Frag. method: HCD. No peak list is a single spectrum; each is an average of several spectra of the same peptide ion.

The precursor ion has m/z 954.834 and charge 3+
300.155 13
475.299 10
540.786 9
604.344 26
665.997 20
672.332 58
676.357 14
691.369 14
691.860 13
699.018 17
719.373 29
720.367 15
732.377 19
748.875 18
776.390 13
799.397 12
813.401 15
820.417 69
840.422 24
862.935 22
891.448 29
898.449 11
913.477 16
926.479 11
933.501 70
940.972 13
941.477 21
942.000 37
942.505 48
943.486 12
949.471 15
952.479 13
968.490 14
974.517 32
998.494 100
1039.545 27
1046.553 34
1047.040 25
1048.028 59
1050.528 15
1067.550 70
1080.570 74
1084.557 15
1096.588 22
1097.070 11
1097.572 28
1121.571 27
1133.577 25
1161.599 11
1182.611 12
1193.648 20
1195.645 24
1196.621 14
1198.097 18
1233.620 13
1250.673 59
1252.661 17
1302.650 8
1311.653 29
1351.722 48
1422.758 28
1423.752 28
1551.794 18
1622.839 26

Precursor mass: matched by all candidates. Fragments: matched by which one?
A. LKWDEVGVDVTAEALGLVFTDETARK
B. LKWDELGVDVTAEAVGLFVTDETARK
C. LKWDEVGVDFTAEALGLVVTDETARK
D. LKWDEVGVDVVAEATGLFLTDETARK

LKWDEVGVDVVAEATGLFLTDETARK (D). The matched b and y ions number 7 for A, 7 for B, 7 for C and 18 for D.

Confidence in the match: firm, 99%
Identified fragments:
internal VAE 300.16
y4+ 475.30
y9++ 540.79
y5+ 604.34
b5+ 672.33
y12++ 676.36
y6+ 719.37
y6+ isotope 720.37
y14++ 776.39
y7+ 820.42
y8+ 933.50
y18++ 968.49
y20++ 1046.55
y20++ isotope 1047.04
y9+ 1080.57
b21-NH3++ 1121.57
y10+ 1193.65
y11+ 1250.67
y24-NH3++ 1302.65
y12+ 1351.72
y13+ 1422.76
y13+ isotope 1423.75
y14+ 1551.79
y15+ 1622.84